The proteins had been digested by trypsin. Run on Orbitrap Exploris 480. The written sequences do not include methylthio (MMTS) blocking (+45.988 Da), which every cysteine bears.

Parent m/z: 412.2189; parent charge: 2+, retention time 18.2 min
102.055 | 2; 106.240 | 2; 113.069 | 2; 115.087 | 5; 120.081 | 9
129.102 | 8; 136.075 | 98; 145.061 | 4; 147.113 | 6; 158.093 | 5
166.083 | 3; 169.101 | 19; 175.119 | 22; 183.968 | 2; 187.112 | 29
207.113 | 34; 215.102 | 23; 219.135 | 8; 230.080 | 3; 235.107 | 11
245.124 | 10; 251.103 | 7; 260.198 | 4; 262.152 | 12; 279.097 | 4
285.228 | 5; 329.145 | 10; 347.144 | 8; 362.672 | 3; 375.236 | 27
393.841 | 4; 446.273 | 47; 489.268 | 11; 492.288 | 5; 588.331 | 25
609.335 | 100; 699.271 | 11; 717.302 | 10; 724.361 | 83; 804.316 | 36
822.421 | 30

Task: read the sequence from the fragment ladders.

In neutral form, the 2+ precursor at m/z 412.2189 has a mass of 822.423 Da.

y series from the C-terminal end, starting value H2O + H+ (19.018):
y1 175.119: +156.101 = R
y2 262.152: +87.033 = S
y3 375.236: +113.084 = L/I
y4 446.273: +71.037 = A
y5 609.335: +163.062 = Y
y6 724.361: +115.026 = D
Gap between the last y ion and the whole peptide (MH+): 99.07 = V

The assignment is VDYAISR, and calculation gives its mass as 822.424 Da. The mass differences alone cannot distinguish L from I.

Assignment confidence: almost certain, 99%
Fragment annotation: 136.08 is Imm-Y, 158.09 is y1-NH3, 175.12 is y1, 207.11 is internal YA-CO, 215.10 is b2, 235.11 is internal YA, 245.12 is y2-NH3, 251.10 is internal DY-CO, 262.15 is y2, 279.10 is internal DY, 375.24 is y3, 446.27 is y4, 609.34 is y5, 724.36 is y6